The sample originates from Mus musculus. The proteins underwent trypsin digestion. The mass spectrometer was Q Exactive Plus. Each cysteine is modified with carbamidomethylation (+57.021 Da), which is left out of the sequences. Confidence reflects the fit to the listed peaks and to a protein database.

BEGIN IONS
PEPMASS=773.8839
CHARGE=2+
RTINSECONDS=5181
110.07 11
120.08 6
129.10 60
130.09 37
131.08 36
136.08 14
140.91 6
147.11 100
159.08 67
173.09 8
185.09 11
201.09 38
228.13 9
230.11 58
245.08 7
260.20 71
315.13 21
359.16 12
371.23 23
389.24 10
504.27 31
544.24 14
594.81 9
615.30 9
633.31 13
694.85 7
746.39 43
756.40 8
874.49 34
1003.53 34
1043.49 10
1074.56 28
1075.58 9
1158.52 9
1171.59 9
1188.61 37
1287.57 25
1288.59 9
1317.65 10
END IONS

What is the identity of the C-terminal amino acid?
K (lysine).

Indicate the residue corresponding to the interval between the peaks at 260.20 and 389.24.
Difference 129.04, in line with glutamate (E) (residue mass 129.04).

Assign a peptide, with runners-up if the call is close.
SAAENAEKIEDELK
Probability: 0.99
Not ruled out: nothing close

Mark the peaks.
y1 (147.11); y2 (260.20); b2 (159.08); y1-H2O (129.10); b3 (230.11); y6 (746.39); int(AE) (201.09); y10 (1188.61); y1-NH3 (130.09); a2 (131.08); y7 (874.49); y8 (1003.53); y4 (504.27); y9 (1074.56); b12 (1287.57); y3-H2O (371.23); int(AEN) (315.13); b6 (544.24); y5 (633.31); b4 (359.16); y3 (389.24); b10 (1043.49); y11 (1317.65); y10-NH3 (1171.59); b11 (1158.52); y10 2+ (594.81); y5-H2O (615.30); int(AE-CO) (173.09); int(ED) (245.08); y12 2+ (694.85)

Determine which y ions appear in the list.
y1, y2, y3, y4, y5, y6, y7, y8, y9, y10, y11 and y12.

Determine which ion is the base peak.
The peak at m/z 147.11 is assigned to y1, which represents the last residue (K), charge 1+.